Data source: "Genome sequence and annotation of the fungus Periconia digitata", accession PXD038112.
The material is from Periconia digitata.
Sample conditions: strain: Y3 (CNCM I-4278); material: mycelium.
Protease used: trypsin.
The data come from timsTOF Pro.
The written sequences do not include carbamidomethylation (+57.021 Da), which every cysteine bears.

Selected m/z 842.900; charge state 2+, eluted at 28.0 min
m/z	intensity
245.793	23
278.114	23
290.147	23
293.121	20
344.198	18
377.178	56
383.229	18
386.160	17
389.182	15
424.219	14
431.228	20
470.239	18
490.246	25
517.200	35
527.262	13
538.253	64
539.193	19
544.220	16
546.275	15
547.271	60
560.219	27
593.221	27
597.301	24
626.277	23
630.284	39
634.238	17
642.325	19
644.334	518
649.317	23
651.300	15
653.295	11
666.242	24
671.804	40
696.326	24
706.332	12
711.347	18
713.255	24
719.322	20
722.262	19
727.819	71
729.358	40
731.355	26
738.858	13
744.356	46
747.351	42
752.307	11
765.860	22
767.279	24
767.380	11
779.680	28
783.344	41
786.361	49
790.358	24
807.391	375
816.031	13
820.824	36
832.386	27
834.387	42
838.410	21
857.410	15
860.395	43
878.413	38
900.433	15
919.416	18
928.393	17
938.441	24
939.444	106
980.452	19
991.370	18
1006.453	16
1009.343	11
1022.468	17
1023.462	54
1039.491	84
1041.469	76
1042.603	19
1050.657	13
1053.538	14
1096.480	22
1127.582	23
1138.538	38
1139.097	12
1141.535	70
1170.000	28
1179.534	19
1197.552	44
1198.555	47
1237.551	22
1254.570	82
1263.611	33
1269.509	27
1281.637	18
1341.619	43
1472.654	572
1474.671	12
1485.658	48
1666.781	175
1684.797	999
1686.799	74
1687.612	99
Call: IVMSGGTTMYPGISDR, 99%
Mods: none
Elemental formula: C71H117N19O24S2
Matched intensity: 63%
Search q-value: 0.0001
Annotation:
y2: 290.147
y3: 377.178
y6: 644.334
y7: 807.391
y8: 938.441
y9: 1039.491
y11: 1197.552
y12: 1254.570
y13: 1341.619
y14: 1472.654
y15^2: 786.361
b3: 344.198
b4: 431.228
b9: 878.413
b10: 1041.469
b11: 1138.538
y7-17: 790.358
y9-17: 1022.468
y11-18: 1179.534
y12-17: 1237.551
y14-18^2: 727.819
b5-18: 470.239
b6-18: 527.262
b8-18: 729.358
b9-18: 860.395
b10-18: 1023.462
precursor-17^2: 834.387
precursor: 1684.797
y11+i: 1198.555